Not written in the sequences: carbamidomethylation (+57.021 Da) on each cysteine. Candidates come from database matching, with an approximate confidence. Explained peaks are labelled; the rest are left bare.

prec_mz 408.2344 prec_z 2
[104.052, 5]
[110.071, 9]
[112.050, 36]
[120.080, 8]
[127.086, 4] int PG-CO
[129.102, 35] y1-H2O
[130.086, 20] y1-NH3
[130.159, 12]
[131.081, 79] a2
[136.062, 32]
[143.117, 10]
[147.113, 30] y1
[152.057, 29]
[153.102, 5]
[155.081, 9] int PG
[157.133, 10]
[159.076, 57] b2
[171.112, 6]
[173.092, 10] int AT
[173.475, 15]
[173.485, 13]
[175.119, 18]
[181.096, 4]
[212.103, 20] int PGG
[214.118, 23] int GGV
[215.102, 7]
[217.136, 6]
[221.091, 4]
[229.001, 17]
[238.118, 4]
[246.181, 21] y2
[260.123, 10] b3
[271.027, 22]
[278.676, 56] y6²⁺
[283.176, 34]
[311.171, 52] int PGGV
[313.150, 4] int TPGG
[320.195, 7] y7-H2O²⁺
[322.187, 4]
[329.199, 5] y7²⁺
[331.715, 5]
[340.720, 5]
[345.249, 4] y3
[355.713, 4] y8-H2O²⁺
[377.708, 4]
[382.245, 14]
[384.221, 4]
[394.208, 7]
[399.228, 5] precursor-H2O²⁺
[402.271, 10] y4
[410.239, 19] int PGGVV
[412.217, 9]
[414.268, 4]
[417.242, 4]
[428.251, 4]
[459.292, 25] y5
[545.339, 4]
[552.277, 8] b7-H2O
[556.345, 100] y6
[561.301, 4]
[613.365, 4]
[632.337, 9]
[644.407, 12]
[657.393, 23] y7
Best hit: SATPGGVVK (prob. 99%)
Molecular formula: C35H62N10O12
Precursor error: -0.8 ppm
Intensity explained: 61%
Bonds covered: 7 of 8
Protein: Large ribosomal subunit protein uL14 (rplN, T0D825)
Residues: 45-53
Neutral mass: 814.454 Da
Residues the ladder does not order: S1-A2

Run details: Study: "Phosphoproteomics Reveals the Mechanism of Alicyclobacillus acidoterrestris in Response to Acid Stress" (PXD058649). Source organism: Alicyclobacillus acidoterrestris. Conditions of this sample: material: cells; medium: AAM medium. Proteolysis: trypsin. These are HCD spectra acquired on Q Exactive HF.